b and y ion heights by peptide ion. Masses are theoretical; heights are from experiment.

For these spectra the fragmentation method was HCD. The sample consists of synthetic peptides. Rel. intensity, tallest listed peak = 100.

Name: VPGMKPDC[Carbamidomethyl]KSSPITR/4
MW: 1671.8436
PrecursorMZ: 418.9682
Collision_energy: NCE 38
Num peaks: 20
175.119 59 y1
197.128 7 b2
243.655 33 y4^2
254.150 3 b3
276.167 50 y2
389.251 43 y3
394.735 3 y7^2
474.750 18 y8^2
486.303 81 y4
507.249 5 b9^2
532.264 7 y9^2
573.336 45 y5
580.790 18 y10^2
644.838 10 y11^2
660.367 100 y6
738.869 3 y13^2
788.462 13 y7
948.493 15 y8
1063.520 6 y9
1160.573 23 y10

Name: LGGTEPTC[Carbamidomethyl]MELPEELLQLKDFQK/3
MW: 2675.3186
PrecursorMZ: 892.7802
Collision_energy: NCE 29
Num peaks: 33
147.113 8 y1
171.113 10 b2
228.134 10 b3
275.171 4 y2
329.182 12 b4
422.240 8 y3
458.225 17 b5
510.298 4 y8^2
537.267 14 y4
566.840 3 y9^2
656.325 4 b7
665.362 14 y5
744.409 35 y12^2
778.446 12 y6
800.951 10 y13^2
816.356 4 b8
865.472 22 y14^2
906.504 13 y7
930.992 12 y15^2
1011.008 16 y16^2
1019.588 12 y8
1061.532 11 y17^2
1076.439 6 b10
1110.058 100 y18^2
1132.672 8 y9
1174.579 7 y19^2
1189.523 8 b11
1253.614 3 y21^2
1261.715 4 y10
1282.125 4 y22^2
1390.758 2 y11
1487.810 45 y12
1600.895 6 y13

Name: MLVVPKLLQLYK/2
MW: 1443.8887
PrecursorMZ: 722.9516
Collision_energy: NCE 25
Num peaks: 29
147.113 7 y1
245.132 43 b2
310.176 12 y2
344.200 88 b3
423.260 4 y3
443.269 26 b4
453.295 1 y7^2
501.821 18 y8^2
511.825 2 b9^2
540.321 1 b5
551.319 2 y4
551.355 18 y9^2
568.367 2 b10^2
600.889 25 y10^2
649.899 1 b11^2
657.431 8 y11^2
664.403 3 y5
668.416 1 b6
777.487 4 y6
781.500 1 b7
894.585 2 b8
905.582 2 y7
1002.635 100 y8
1022.643 3 b9
1101.703 17 y9
1135.727 6 b10
1200.771 12 y10
1298.791 3 b11
1313.855 1 y11